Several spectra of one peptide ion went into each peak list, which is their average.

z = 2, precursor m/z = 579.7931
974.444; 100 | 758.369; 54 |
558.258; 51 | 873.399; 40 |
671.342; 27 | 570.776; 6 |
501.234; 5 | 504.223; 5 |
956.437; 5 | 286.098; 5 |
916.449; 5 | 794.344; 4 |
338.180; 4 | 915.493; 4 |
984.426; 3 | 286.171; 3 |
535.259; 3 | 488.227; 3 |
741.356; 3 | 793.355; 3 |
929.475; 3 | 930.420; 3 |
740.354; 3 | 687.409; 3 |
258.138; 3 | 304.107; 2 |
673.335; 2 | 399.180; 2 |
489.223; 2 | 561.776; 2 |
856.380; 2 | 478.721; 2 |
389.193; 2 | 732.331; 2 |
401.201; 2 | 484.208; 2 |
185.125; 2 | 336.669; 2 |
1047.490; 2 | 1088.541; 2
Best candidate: AITDSLGYYR [99%]
Modifications: none; Molecular formula: C52H79N13O17; Calculated mass: 1157.5717 Da; Backbone bonds with an ion: 7 of 9; Residues whose order the peaks leave open: A1-I2, Y9-R10
Peak identities: 185.125 b2, 258.138 int. SLG, 286.098 int. TDS-H2O, 286.171 b3, 304.107 int. TDS, 338.180 y2, 401.201 b4, 478.721 y8-H2O 2+, 484.208 y3-NH3, 488.227 b5, 501.234 y3, 535.259 y9-H2O 2+, 558.258 y4, 570.776 parent-H2O 2+, 671.342 y5, 740.354 y6-H2O, 741.356 y6-NH3, 758.369 y6, 856.380 y7-NH3, 873.399 y7, 956.437 y8-H2O, 974.444 y8

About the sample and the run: Sample origin: Zea mays. Fragmentation used: CID.